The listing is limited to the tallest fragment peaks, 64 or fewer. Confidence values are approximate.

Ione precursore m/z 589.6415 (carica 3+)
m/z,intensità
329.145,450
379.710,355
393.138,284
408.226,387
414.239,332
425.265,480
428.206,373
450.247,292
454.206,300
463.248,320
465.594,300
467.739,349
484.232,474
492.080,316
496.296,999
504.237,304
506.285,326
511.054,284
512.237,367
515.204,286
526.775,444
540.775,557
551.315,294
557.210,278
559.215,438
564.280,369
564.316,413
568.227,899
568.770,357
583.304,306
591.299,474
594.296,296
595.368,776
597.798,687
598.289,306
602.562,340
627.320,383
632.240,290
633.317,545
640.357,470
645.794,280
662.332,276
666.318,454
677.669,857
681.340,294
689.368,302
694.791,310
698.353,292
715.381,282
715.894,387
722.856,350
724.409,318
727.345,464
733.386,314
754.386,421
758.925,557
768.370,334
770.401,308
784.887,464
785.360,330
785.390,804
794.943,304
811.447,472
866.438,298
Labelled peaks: {"y3": 425.27, "y4": 496.30, "y10^2+": 564.28, "y5": 595.37, "b6": 640.36, "y6": 724.41, "y14^2+": 784.89, "y14^2+ isotope": 785.39, "y7": 811.45}
Peptide candidates:
1. VVVDNLDNSSEVAIHR: 90%
Modifications: none; Calculated monoisotopic mass: 1765.8959 Da; Error: +3.8 ppm; Bond coverage: 7 of 15; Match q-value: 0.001; Observed mass: 1765.903 Da

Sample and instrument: The study examines how germination, homogenisation of sprouts and co-incubation of homogenates from different species enhance proteolysis of seed proteins. Peptides released from chickpea, lentil, mung bean and broccoli were profiled in soaked seeds, sprouted seeds, and homogenised sprouts incubated alone or mixed with other species. Instrument used: timsTOF Pro.